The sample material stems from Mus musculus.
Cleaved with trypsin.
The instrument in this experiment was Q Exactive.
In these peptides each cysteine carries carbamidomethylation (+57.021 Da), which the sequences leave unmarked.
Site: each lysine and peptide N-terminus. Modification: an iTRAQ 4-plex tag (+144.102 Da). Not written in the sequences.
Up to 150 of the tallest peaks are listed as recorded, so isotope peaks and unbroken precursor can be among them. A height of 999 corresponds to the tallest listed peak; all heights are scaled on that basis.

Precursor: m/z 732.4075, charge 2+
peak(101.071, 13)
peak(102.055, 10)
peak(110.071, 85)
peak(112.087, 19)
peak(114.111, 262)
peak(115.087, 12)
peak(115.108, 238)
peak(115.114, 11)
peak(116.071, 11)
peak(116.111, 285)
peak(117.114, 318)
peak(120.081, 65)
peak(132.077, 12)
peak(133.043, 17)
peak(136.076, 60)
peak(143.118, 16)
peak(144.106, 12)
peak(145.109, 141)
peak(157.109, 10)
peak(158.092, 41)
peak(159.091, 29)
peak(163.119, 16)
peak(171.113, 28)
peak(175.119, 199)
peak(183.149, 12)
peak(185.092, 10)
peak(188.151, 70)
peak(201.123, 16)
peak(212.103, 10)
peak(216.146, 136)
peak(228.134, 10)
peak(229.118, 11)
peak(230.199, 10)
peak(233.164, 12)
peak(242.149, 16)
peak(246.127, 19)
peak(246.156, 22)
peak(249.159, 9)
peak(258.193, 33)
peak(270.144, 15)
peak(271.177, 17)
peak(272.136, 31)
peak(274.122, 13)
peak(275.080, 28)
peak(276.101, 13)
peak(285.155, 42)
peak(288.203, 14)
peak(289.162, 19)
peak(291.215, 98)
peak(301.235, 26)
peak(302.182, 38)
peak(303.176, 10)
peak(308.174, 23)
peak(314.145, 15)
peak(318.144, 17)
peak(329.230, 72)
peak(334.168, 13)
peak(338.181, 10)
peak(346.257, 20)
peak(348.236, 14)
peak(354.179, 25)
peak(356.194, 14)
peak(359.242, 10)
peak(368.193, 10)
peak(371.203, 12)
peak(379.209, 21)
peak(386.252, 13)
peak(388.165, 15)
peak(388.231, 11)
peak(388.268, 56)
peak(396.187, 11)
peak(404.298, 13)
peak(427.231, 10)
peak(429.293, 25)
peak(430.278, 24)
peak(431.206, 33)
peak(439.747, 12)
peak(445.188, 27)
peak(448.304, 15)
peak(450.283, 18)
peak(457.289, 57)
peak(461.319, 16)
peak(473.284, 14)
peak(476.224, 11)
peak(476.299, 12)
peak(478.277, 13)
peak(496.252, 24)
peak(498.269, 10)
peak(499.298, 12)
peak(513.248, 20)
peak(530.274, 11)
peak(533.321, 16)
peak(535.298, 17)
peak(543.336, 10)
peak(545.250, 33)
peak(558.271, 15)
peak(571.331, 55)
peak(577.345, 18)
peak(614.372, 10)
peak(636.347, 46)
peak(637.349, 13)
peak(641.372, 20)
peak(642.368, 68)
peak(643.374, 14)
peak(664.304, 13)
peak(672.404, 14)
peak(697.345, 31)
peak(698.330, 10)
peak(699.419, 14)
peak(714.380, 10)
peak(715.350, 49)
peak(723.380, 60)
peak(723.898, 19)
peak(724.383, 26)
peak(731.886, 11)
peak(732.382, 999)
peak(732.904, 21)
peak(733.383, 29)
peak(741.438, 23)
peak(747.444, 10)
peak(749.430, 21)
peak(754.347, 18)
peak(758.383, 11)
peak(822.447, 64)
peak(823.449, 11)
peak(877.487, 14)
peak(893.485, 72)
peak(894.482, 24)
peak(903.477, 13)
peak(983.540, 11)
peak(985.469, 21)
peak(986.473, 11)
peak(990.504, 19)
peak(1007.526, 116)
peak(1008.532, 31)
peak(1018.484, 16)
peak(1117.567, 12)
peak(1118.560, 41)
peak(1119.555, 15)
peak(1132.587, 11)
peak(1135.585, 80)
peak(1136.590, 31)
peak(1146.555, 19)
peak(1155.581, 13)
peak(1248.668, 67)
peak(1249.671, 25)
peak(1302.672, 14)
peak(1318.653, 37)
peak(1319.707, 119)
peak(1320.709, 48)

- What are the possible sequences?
  ALQNAVSTFVNR
Estimated probability: 99%

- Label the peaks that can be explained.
  immonium Q 101.071
immonium R-NH3 112.087
reporter ion 114.111
reporter ion 115.108
reporter ion 115.114
reporter ion 116.111
reporter ion 117.114
immonium F 120.081
int(AV-CO) 143.118
whole tag 145.109
y1-H2O 157.109
y1-NH3 158.092
int(AV) 171.113
y1 175.119
a1 188.151
b1 216.146
int(LQ) 242.149
y2-NH3 272.136
int(NAV) 285.155
y2 289.162
a2 301.235
int(QNA) 314.145
b2 329.230
int(LQN) 356.194
y3-NH3 371.203
y3 388.231
int(LQNA) 427.231
a3 429.293
b3 457.289
y4 535.298
a4 543.336
b4 571.331
a5 614.372
y5 636.347
y5 M+1 637.349
b5 642.368
b5 M+1 643.374
y6 723.380
precursor-NH3 2+ 723.898
y6 M+1 724.383
b6 741.438
y7 822.447
y7 M+1 823.449
y8 893.485
y8 M+1 894.482
y9-NH3 990.504
y9 1007.526
y9 M+1 1008.532
y10-H2O 1117.567
y10-NH3 1118.560
y10-NH3 M+1 1119.555
y10 1135.585
y10 M+1 1136.590
y11 1248.668
y11 M+1 1249.671

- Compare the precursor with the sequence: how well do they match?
  The theoretical m/z is 732.4080, which gives an error of -0.7 ppm.

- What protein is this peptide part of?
  Hepatocyte growth factor-regulated tyrosine kinase substrate (Hgs, Q99LI8), residues 409 to 420.